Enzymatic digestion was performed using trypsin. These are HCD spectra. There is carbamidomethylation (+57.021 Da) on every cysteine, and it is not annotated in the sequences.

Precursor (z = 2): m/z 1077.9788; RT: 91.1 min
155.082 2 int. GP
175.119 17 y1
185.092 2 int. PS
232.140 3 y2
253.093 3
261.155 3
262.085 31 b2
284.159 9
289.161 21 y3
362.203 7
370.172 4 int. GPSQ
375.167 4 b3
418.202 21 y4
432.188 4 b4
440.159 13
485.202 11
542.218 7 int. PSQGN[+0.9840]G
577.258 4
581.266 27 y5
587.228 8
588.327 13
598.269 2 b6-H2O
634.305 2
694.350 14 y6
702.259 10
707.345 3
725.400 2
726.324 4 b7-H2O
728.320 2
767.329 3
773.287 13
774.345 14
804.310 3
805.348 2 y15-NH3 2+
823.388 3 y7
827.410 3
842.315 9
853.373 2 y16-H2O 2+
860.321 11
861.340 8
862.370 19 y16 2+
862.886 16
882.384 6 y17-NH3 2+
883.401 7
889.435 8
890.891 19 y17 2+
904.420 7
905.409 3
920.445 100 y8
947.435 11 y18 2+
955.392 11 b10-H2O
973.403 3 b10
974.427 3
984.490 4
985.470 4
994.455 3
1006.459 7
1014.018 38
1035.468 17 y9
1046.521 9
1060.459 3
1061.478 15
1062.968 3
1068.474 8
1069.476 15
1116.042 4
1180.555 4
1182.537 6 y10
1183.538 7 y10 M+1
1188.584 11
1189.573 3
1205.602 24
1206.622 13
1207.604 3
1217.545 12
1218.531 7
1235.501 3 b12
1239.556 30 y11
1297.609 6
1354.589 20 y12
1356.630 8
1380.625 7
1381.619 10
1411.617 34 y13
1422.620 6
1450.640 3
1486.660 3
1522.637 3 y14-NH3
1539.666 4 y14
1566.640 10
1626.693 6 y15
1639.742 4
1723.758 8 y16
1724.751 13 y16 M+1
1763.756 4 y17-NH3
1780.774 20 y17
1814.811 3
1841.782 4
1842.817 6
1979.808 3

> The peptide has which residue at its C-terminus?
Arginine, i.e. R.

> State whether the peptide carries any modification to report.
Yes. What should be reported: deamidation on N9.

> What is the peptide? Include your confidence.
TCIGPSQGN[+0.9840]GFDPELYEGGR (confidence 90%)

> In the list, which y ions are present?
y1, y2, y3, y4, y5, y6, y7, y8, y9, y10, y11, y12, y13, y14, y15, y16, y17 and y18.

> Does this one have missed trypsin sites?
None were missed.